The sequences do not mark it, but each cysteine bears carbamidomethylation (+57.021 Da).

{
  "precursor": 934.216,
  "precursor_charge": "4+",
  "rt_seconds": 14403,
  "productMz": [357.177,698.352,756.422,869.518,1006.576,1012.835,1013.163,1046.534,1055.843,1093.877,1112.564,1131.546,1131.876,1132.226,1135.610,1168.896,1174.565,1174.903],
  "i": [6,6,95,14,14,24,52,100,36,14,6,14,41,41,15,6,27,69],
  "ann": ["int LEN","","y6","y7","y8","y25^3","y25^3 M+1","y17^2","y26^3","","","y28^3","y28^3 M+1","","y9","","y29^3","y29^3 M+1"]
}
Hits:
- VLENLESQGYHLQMPPLEDEYIEHLPEELLR: 90%
Molecular formula: C167H257N41O54S | Calculated monoisotopic mass: 3732.8345 Da | Explained intensity: 87% | From protein: YcgL domain-containing protein PP_4590 (PP_4590, Q88E76) | Location: 62-92 | Taxon: Pseudomonas putida | Neutral mass: 3732.835 Da | Order not shown by the fragments: V1-L2, N4-L5, S7-M14, P15-I22, P26-R31

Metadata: Taxon: Pseudomonas putida KT2440. Recorded for this sample: strain: PaW85 (KT2440 isogenic); material: whole cells; genotype: truA deletion; medium: M9 glucose + casamino acids; time: mid-log phase. The proteins underwent trypsin digestion. Analysis was carried out on LTQ Orbitrap XL.